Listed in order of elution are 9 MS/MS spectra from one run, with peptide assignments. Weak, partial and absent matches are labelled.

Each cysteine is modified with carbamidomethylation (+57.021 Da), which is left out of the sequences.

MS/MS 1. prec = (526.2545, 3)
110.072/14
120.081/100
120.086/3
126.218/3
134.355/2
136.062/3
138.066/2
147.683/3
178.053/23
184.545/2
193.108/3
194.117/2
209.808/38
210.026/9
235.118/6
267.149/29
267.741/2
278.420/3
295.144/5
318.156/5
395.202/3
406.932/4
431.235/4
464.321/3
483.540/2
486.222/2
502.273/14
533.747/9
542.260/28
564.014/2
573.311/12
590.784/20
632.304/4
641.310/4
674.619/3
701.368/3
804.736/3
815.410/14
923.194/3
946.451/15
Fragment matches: 431.235 -> y3; 502.273 -> y4; 573.311 -> y5; 701.368 -> y6; 815.410 -> y7; 946.451 -> y8; 542.260 -> y9²⁺; 590.784 -> y10²⁺; 641.310 -> y11²⁺; 295.144 -> b2; 533.747 -> y9-NH3²⁺; 632.304 -> y11-H2O²⁺; 267.149 -> a2; 235.118 -> internal PH; 110.072 -> imm H; 120.081 -> imm F
Match: FFTPHMNQAAQQR via the M+1 peak (99%)
PTMs: none
Bond coverage: 9 of 12
Source protein: Regulatory components of sensory transduction system (slr1305, P72843)
Residues: 570-582

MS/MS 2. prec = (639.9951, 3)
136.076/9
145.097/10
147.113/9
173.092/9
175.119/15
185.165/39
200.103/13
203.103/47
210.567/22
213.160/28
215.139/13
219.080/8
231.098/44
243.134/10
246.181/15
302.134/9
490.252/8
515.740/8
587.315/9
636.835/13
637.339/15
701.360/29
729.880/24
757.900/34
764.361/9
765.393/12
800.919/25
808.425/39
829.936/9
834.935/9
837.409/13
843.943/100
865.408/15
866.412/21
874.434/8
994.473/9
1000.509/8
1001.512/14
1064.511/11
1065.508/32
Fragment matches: 175.119 -> y1; 636.835 -> y10²⁺; 701.360 -> y11²⁺; 757.900 -> y12²⁺; 808.425 -> y13²⁺; 843.943 -> y14²⁺; 231.098 -> b2; 302.134 -> b3; 834.935 -> y14-H2O²⁺; 203.103 -> a2; 145.097 -> internal AT-CO; 173.092 -> internal AT; 215.139 -> internal TL; 243.134 -> internal LE; 637.339 -> y10²⁺ 13C
Match: TEATLEEQIREQQSVR via the M+1 peak (90%)
PTMs: none
Bond coverage: 6 of 15
Source protein: Sll1481 protein (sll1481, P74617)
Residues: 247-262

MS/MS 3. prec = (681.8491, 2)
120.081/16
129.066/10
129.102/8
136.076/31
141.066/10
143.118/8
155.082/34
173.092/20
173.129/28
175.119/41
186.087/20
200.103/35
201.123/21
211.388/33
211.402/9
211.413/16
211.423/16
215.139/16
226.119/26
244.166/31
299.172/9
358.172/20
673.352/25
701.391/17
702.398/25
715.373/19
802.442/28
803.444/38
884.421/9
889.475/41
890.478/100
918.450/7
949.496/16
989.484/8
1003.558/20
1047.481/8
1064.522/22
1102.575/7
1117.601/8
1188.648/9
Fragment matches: 244.166 -> y2; 673.352 -> y6; 949.496 -> y8; 1064.522 -> y9; 129.066 -> b2; 200.103 -> b3; 299.172 -> b4; 129.102 -> y1-H2O; 136.076 -> imm Y
Match: GAAVDYLAQ(deam)TQPK (55%); or GAAVDYLAQTQ(deam)PK (40%)
The site of the modification is ambiguous.
Source protein: Probable 2-phosphosulfolactate phosphatase (comB, P73849)
Residues: 127-139

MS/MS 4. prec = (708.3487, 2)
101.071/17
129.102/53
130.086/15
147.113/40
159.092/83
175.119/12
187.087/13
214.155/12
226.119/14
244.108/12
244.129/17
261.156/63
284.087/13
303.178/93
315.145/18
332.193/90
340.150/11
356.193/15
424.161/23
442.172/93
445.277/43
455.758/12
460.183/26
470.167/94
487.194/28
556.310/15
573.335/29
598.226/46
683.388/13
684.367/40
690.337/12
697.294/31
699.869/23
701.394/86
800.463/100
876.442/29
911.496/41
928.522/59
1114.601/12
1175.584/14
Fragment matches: 147.113 -> y1; 261.156 -> y2; 332.193 -> y3; 445.277 -> y4; 573.335 -> y5; 701.394 -> y6; 800.463 -> y7; 928.522 -> y8; 1114.601 -> y9; 129.102 -> y1-H2O; 130.086 -> y1-NH3; 244.129 -> y2-NH3; 556.310 -> y5-NH3; 684.367 -> y6-NH3; 911.496 -> y8-NH3; 284.087 -> b3-H2O; 470.167 -> b4-H2O; 598.226 -> b5-H2O; 697.294 -> b6-H2O; 244.108 -> internal GW; 315.145 -> internal WQ; 356.193 -> internal QVQ; 487.194 -> internal N(deam)GWQ; 101.071 -> imm Q; 159.092 -> imm W
Match: EN(deam)GWQVQQIANK (98%)
PTMs: deamidation on N2
Precursor error: -0.9 ppm
Bond coverage: 9 of 11
Source protein: Sll5034 protein (sll5034, Q6ZEU6)
Residues: 91-102

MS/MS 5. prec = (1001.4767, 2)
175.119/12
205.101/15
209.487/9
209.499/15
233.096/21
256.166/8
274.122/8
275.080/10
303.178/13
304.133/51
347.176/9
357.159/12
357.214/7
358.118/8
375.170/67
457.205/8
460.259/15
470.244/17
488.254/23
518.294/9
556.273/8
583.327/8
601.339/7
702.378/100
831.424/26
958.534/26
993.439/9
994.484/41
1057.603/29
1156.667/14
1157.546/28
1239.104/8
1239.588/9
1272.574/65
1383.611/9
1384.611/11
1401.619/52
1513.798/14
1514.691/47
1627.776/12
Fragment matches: 518.294 -> y5; 702.378 -> y7; 831.424 -> y8; 994.484 -> y9; 1157.546 -> y10; 1272.574 -> y11; 1401.619 -> y12; 1514.691 -> y13; 1627.776 -> y14; 233.096 -> b2; 304.133 -> b3; 375.170 -> b4; 488.254 -> b5; 601.339 -> b6; 357.214 -> y3-NH3; 1383.611 -> y12-H2O; 357.159 -> b4-H2O; 470.244 -> b5-H2O; 583.327 -> b6-H2O; 205.101 -> a2; 347.176 -> a4; 460.259 -> a5; 256.166 -> internal AAI; 274.122 -> internal MAA; 457.205 -> internal PSSGQ; 556.273 -> internal PSSGQV; 1384.611 -> y12-H2O 13C
Match: TMAAILEN(deam)YYEPSSGQVK (99%)
PTMs: deamidation on N8
Precursor error: -0.6 ppm
Bond coverage: 11 of 17
Source protein: Serine--tRNA ligase (serS, P73201)
Residues: 399-416

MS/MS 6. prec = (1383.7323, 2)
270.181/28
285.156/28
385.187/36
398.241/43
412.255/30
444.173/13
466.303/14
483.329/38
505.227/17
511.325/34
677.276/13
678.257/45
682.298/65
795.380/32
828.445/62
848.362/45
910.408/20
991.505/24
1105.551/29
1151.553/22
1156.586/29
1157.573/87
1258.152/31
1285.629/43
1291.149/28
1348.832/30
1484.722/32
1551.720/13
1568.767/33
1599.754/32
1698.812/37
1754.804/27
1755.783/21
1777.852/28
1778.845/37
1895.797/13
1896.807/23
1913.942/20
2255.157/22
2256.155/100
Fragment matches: 678.257 -> y6; 848.362 -> y8; 1157.573 -> y11; 1285.629 -> y13; 1484.722 -> y15; 1599.754 -> y16; 1698.812 -> y17; 2256.155 -> y22; 412.255 -> b4; 511.325 -> b5; 483.329 -> a5; 270.181 -> internal VAV; 285.156 -> internal QGV; 398.241 -> internal LQGV
Match: ILQGVPVFTIVDAQGAPLVAVGN(deam)DN(deam)EK (80%)

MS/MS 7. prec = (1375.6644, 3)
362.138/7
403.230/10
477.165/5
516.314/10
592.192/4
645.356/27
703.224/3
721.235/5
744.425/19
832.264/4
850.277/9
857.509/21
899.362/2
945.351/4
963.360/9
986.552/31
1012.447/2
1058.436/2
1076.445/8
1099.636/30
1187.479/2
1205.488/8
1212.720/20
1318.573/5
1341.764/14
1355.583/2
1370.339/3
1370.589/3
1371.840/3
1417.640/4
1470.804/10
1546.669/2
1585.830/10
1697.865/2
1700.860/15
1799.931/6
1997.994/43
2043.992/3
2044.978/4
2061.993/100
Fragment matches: 1799.931 -> y17; 1997.994 -> y36²⁺; 2061.993 -> b18; 2043.992 -> b18-H2O; 2044.978 -> b18-NH3
Match: QACRPDQRTSVPNFYLAGDFTMQKYLGSMEGAVLSGK via the M+2 peak (15%); or QACRPDQRTSVPN(deam)FYLAGDFTMQKYLGSMEGAVLSGK via the M+1 peak (15%)
Either deamidation, or the instrument picked a heavier isotope.

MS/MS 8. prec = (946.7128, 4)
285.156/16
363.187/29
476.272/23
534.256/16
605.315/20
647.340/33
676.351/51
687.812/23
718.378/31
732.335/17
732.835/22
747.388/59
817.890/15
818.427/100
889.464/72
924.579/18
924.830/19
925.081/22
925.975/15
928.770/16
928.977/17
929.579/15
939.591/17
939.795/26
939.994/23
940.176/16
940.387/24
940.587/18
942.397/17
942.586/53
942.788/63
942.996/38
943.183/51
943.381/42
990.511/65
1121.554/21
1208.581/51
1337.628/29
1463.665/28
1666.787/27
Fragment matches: 363.187 -> y3; 476.272 -> y4; 605.315 -> y5; 676.351 -> y6; 747.388 -> y7; 818.427 -> y8; 889.464 -> y9; 990.511 -> y10; 1121.554 -> y11; 1208.581 -> y12; 1337.628 -> y13; 1666.787 -> y16; 534.256 -> b5; 647.340 -> b6; 718.378 -> b7; 1463.665 -> b15; 285.156 -> internal VAN
Match: VAFTDLATDGGNTEALGVVANVTDLESMTAAAAEITDK via the M+2 peak (65%); or VAFTDLATDGGNTEALGVVAN(deam)VTDLESMTAAAAEITDK via the M+1 peak (20%)
Either deamidation, or the instrument picked a heavier isotope.
Source protein: Acetoacetyl-CoA reductase (phaB, P73826)
Residues: 35-72

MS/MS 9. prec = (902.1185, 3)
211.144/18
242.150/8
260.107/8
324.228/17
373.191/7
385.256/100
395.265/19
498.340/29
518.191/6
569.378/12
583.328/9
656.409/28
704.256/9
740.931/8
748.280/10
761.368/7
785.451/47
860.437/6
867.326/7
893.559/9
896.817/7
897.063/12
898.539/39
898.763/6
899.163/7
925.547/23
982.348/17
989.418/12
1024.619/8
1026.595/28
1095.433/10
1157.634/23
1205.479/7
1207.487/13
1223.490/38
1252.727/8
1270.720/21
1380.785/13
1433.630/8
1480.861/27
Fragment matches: 385.256 -> y3; 498.340 -> y4; 569.378 -> y5; 656.409 -> y6; 785.451 -> y7; 898.539 -> y8; 1026.595 -> y9; 1157.634 -> y10; 1270.720 -> y11; 1480.861 -> y13; 740.931 -> y13²⁺; 518.191 -> b5; 704.256 -> b7; 867.326 -> b8; 982.348 -> b9; 1095.433 -> b10; 1223.490 -> b11; 1433.630 -> b13; 1205.479 -> b11-H2O; 211.144 -> internal PI; 242.150 -> internal LQ; 260.107 -> internal MQ; 324.228 -> internal PIL; 373.191 -> internal LMQ; 395.265 -> internal AIPL; 583.328 -> internal PILMQ
Match: M(ox)SPDAGEYDLQPILMQLESAIPLR via the M+1 peak (99%)
PTMs: oxidation on M1
Bond coverage: 15 of 23
Source protein: Sll5033 protein (sll5033, Q6ZEU7)
Residues: 126-149

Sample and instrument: Derived from Synechocystis sp. PCC 6803 substr. GT-I. Sample details: strain: PCC 6803 substrain GT-I; material: cells; medium: BG-11; setting: turbidostat photobioreactor, artificial day-night light regime, 7% CO2. Proteins were subjected to digestion with trypsin. The mass spectrometer used was Q Exactive HF, with HCD as the fragmentation method.